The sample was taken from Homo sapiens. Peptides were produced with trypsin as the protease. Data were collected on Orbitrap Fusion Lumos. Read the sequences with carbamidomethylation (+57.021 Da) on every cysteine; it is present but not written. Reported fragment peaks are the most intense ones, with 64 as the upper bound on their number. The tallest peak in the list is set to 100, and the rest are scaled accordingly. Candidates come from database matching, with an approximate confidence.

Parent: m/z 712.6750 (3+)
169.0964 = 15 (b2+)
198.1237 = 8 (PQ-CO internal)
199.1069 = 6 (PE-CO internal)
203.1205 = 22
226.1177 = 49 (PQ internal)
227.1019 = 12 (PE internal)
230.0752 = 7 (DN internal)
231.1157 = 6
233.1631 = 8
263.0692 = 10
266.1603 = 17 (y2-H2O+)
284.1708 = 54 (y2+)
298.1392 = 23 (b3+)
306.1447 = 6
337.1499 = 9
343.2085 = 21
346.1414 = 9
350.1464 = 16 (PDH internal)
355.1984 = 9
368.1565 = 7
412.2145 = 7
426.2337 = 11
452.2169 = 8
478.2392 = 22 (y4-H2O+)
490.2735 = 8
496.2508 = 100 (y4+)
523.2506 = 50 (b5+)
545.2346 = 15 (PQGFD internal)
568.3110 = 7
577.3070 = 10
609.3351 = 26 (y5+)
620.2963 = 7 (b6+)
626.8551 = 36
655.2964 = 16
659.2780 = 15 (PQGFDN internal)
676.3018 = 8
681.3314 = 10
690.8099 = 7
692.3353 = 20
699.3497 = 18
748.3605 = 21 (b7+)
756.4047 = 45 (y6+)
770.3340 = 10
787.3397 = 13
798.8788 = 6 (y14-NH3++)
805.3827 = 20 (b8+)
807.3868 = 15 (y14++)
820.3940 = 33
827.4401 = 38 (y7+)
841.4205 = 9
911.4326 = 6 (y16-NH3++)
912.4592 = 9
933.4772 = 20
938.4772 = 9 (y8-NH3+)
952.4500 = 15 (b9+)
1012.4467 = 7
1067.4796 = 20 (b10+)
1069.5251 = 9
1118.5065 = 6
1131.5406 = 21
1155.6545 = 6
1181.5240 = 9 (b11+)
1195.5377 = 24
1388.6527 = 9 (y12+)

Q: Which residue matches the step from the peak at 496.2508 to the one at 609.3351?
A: The residue mass of leucine or isoleucine (L/I) is 113.0841, which matches the gap of 113.0843.

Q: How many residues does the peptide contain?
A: It has 19 residues.

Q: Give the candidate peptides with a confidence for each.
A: APEPQPQGFDNQAFLPDHK (90%); PAEPQPQGFDNQAFLPDHK (10%)

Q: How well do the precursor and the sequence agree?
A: theoretical_mz=712.6763; error=-1.9 ppm.

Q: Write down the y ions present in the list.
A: y2, y4, y5, y6, y7, y12 and y14.